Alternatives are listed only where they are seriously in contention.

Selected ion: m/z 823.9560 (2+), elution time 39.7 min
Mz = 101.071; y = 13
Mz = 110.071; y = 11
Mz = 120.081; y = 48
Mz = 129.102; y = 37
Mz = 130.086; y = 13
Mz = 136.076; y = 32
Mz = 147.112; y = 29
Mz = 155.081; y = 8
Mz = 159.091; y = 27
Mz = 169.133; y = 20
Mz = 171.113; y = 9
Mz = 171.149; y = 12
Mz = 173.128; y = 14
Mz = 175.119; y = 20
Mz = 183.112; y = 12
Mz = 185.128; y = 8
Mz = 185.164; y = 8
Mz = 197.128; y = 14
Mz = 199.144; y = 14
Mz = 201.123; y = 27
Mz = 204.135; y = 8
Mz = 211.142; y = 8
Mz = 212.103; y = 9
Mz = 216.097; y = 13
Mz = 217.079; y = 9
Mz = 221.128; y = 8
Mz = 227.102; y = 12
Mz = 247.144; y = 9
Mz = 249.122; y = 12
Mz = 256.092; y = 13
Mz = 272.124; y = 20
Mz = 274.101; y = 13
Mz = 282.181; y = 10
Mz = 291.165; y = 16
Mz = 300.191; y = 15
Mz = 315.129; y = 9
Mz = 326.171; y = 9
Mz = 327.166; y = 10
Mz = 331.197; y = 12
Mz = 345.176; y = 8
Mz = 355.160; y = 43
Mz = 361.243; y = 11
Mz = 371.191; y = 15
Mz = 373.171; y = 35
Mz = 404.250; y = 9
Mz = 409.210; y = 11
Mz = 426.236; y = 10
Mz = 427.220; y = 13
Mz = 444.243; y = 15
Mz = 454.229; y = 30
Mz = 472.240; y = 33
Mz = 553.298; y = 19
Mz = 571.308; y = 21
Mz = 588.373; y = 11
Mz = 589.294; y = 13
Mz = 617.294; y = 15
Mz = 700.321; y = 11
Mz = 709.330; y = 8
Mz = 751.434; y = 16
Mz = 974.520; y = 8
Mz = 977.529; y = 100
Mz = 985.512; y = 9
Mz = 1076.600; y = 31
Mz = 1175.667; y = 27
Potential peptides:
1. VGDTVVVPEYGGITLK 0.99
Mods: none
Formula: C75H123N17O24
Calculated mass: 1645.8927 Da
Precursor error: +2.9 ppm
Bond coverage: 9 of 15
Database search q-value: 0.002
Measured neutral mass: 1645.897 Da
Peak annotations: 977.529 is y9 | 355.160 is b4-18 | 129.102 is a2 | 373.171 is b4 | 472.240 is b5 | 136.076 is Y immonium | 1076.600 is y10 | 454.229 is b5-18 | 147.112 is y1 | 201.123 is internal-TV | 1175.667 is y11 | 571.308 is b6 | 272.124 is b3 | 169.133 is internal-VP-28 | 553.298 is b6-18 | 751.434 is y7 | 444.243 is a5 | 300.191 is internal-TVV | 617.294 is internal-PEYGGI | 199.144 is internal-VV | 197.128 is internal-VP | 173.128 is internal-TV-28 | 256.092 is internal-GDT-18 | 130.086 is y1-17 | 274.101 is internal-GDT | 227.102 is internal-PE | 171.149 is internal-VV-28 | 183.112 is internal-TV-18 | 361.243 is y3 | 588.373 is y6 | 282.181 is internal-TVV-18 | 326.171 is internal-VPE | 217.079 is internal-DT | 171.113 is internal-GI | 345.176 is a4

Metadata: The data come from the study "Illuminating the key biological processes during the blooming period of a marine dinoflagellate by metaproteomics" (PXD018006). The sample was obtained from Prorocentrum donghaiense. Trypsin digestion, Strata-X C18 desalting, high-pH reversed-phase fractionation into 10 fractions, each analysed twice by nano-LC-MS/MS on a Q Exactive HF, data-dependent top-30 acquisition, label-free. The sample: material: cells (field phytoplankton); setting: coastal sea, dinoflagellate bloom area; extract: tryptic peptides, high-pH reversed-phase fraction. The proteins underwent trypsin digestion. How were the spectra acquired? On Q Exactive HF, using HCD.